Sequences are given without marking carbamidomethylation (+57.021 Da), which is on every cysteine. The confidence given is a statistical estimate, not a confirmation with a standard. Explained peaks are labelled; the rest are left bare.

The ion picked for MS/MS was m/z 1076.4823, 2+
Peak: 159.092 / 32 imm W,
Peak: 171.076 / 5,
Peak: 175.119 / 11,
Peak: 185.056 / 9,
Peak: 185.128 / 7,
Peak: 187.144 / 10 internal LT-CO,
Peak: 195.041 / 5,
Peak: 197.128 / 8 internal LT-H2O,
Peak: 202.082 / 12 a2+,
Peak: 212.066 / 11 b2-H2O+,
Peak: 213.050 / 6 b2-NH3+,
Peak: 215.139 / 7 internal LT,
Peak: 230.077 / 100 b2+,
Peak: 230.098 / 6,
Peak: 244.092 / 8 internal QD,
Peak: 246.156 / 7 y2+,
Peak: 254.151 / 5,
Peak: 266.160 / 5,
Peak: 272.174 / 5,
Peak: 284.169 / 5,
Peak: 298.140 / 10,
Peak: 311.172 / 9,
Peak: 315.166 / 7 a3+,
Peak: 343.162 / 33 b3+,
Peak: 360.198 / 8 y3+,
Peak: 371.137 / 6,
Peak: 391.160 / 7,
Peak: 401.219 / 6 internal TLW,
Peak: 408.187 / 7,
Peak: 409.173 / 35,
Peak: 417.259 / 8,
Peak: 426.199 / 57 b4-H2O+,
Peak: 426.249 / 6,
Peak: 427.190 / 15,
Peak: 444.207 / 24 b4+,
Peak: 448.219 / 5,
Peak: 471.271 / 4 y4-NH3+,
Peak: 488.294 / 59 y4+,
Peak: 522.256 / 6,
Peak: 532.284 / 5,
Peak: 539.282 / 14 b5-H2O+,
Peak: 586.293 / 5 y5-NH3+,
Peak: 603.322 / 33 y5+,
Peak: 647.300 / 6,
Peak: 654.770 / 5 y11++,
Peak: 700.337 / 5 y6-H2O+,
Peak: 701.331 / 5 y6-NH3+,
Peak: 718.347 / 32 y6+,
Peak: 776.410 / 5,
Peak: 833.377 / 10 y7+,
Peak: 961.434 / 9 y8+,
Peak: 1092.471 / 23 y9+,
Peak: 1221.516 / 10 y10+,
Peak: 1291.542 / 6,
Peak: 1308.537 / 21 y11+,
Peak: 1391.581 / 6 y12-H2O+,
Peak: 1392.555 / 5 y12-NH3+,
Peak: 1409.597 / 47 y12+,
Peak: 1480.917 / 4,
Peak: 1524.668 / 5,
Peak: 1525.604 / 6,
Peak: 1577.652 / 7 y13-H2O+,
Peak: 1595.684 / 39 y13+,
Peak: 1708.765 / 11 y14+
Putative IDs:
1. DNLTLWTSEMQDDDKNRA | 99%
Mods: none
Calculated monoisotopic mass: 2150.9539 Da
Matched intensity: 76%
Backbone bonds with an ion: 15 of 17
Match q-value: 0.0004
Source protein: 14-3-3-like protein (erb14, Q7X7A7)
Location: 230-247
Order taken from the database: D1-N2, R17-A18

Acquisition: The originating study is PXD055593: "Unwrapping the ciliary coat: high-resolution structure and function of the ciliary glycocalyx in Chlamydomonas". Biological source: Chlamydomonas reinhardtii. Recorded for this sample: strain: M32; genotype: wild type; material: isolated cilia. Enzyme: trypsin. How were the spectra acquired? On Q Exactive HF, using HCD.